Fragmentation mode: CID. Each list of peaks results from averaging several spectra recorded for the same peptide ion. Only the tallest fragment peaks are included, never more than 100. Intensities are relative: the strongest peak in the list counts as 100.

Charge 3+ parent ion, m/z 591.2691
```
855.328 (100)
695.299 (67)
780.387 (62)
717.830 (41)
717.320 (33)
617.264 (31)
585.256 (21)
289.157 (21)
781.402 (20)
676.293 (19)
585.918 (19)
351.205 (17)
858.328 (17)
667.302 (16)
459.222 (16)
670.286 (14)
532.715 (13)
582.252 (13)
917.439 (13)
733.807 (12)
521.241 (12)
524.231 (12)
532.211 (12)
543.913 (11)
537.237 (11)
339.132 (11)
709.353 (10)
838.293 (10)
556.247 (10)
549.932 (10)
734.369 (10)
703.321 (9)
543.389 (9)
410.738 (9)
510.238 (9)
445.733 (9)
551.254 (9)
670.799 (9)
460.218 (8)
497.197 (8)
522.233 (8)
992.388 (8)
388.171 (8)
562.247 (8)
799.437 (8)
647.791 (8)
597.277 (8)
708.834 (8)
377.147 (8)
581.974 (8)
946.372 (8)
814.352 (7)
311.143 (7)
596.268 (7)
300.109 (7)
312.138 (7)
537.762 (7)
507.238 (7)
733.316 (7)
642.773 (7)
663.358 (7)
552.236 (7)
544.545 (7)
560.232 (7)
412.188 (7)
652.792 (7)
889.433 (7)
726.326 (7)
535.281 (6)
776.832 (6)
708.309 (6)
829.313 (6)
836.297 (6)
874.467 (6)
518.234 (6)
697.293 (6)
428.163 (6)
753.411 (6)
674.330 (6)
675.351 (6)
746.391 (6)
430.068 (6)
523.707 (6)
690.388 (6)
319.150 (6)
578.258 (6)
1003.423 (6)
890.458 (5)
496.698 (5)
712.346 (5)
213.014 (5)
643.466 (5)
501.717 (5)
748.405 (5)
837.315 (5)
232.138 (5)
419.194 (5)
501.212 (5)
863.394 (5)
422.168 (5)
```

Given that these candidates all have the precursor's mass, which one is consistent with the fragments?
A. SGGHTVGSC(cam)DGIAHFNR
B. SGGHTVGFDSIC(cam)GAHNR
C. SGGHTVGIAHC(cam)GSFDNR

Best fit: C

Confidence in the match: near certain, 99%
Fragment ions:
* 289.157 = y2
* 311.143 = a4
* 339.132 = b4
* 422.168 = b5-18
* 428.163 = y7^2
* 459.222 = b10^2
* 496.698 = y8^2
* 521.241 = b6-18
* 523.707 = y9-17^2
* 524.231 = y14^3
* 532.211 = y9^2
* 532.715 = y9^2 isotope
* 551.254 = y4
* 562.247 = y16^3
* 578.258 = b7-18
* 585.256 = parent-18^3
* 596.268 = b7
* 617.264 = y11^2
* 695.299 = y6
* 708.309 = y13-18^2
* 709.353 = b8
* 717.320 = y13^2
* 717.830 = y13^2 isotope
* 733.316 = b15-18^2
* 733.807 = b15-18^2 isotope
* 776.832 = y14-18^2
* 780.387 = b9
* 781.402 = b9 isotope
* 814.352 = y15^2
* 837.315 = y7-18
* 838.293 = y7-17
* 855.328 = y7
* 917.439 = b10
* 992.388 = y8